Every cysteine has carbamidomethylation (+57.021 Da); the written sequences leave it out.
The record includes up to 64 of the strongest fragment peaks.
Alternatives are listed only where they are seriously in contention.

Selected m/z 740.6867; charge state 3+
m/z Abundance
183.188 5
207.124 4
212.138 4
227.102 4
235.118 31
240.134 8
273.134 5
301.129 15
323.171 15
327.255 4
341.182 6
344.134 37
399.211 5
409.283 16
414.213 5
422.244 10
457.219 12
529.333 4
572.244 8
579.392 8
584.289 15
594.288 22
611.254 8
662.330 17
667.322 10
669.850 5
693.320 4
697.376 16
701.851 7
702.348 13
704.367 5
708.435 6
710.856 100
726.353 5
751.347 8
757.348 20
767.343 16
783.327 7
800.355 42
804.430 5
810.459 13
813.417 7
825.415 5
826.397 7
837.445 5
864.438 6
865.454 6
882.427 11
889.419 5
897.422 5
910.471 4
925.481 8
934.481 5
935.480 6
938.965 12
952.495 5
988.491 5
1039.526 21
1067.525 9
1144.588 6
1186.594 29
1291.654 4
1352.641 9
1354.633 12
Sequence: (+43.01)-YHIDLDPHFNDILGQHSR
How sure: 99%
Modified residues: carbamylation on the N-terminus; Chemical formula: C98H142N30O30; Calculated monoisotopic mass: 2219.0508 Da; Matched intensity: 56%; Bond coverage: 12 of 17; Order not fixed by the main ion series: Y1-H2, L5-D6, G14-Q15, H16-R18
Matched peaks: {"399.21": "y3+ +HSR", "584.29": "y5+ +GQ", "697.38": "y6+ +L", "810.46": "y7+ +I", "925.48": "y8+ +D", "1039.53": "y9+ +N", "1186.59": "y10+ +F", "662.33": "y11++ +H", "710.86": "y12++ +P", "882.43": "y15++ +DLD", "938.97": "y16++ +I", "344.13": "b2+ +(+43.01)-YH", "457.22": "b3+ +I", "572.24": "b4+ +D", "800.36": "b6+ +LD", "701.85": "y12-H2O++", "702.35": "y12-NH3++", "667.32": "b5-H2O+", "207.12": "internal PH-CO", "235.12": "internal PH", "611.25": "internal PHFND"}

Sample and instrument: The material is from Homo sapiens. Conditions of this sample: strain: BT-474; material: cultured breast cancer cells; extract: full proteome, hydrophilic strong anion exchange fractionation; fraction: 23. Digestion enzyme: trypsin. Note that fragmentation was by HCD.